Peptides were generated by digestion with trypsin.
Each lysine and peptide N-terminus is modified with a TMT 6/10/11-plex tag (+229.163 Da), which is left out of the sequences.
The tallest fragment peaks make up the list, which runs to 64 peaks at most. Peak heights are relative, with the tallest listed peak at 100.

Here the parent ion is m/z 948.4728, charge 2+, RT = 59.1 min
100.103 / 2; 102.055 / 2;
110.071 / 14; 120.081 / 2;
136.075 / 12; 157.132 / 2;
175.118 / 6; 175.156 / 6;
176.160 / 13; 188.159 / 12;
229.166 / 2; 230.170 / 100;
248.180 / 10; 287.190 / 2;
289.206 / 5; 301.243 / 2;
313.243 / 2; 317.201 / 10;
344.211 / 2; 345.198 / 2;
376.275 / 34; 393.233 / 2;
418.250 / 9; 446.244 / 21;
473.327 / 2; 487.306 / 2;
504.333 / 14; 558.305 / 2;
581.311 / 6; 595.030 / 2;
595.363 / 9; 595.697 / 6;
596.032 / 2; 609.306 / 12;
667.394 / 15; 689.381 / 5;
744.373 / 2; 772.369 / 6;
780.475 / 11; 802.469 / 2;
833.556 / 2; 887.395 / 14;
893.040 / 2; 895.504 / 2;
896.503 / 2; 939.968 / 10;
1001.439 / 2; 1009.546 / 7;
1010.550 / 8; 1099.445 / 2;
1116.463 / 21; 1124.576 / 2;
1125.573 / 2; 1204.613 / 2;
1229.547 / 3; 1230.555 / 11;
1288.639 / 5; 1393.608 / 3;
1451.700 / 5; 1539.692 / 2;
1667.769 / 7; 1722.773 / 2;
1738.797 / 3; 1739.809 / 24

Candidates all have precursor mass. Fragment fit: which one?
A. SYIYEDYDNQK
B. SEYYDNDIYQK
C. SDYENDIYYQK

The answer is B. Compare the matched b and y ions: 3 for A, 15 for B and 5 for C.

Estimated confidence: high
Marked peaks: 102.055 -> imm E, 136.075 -> imm Y, 230.170 -> cleaved tag, 289.206 -> a1, 317.201 -> b1, 376.275 -> y1, 418.250 -> a2, 446.244 -> b2, 487.306 -> y2-NH3, 504.333 -> y2, 581.311 -> a3, 609.306 -> b3, 667.394 -> y3, 744.373 -> a4, 772.369 -> b4, 780.475 -> y4, 887.395 -> b5, 895.504 -> y5, 1001.439 -> b6, 1009.546 -> y6, 1010.550 -> y6 iso1, 1099.445 -> b7-NH3, 1116.463 -> b7, 1124.576 -> y7, 1229.547 -> b8